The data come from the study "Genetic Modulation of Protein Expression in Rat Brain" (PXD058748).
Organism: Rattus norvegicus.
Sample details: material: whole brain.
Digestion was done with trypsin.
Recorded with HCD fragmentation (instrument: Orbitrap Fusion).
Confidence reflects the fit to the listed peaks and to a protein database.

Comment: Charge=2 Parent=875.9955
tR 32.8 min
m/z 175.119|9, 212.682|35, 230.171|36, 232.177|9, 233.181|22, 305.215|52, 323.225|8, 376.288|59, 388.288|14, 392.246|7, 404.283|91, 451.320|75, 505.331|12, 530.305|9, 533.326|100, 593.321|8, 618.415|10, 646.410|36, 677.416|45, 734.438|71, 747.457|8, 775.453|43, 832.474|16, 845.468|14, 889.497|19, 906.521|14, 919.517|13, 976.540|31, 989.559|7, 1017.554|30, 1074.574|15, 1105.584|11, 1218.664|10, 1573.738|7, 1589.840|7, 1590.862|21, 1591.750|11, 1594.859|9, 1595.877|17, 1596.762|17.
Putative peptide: (tmtpro)-VELEGGQGPEK(tmtpro)
Est. probability: 99%
Precursor error: +0.4 ppm
Bonds covered: 9 of 10
Organism: Rattus norvegicus
Precursor neutral mass: 1749.976 Da
Explained peaks: tag ion at 305.22; a1 at 376.29; b1 at 404.28; y1 at 451.32; a2 at 505.33; b2 at 533.33; a3 at 618.42; b3 at 646.41; y3 at 677.42; y4 at 734.44; a4 at 747.46; b4 at 775.45; b5 at 832.47; y5-NH3 at 845.47; b6 at 889.50; y6 at 919.52; y7 at 976.54; a7 at 989.56; b7 at 1017.55; b8 at 1074.57; y8 at 1105.58; y9 at 1218.66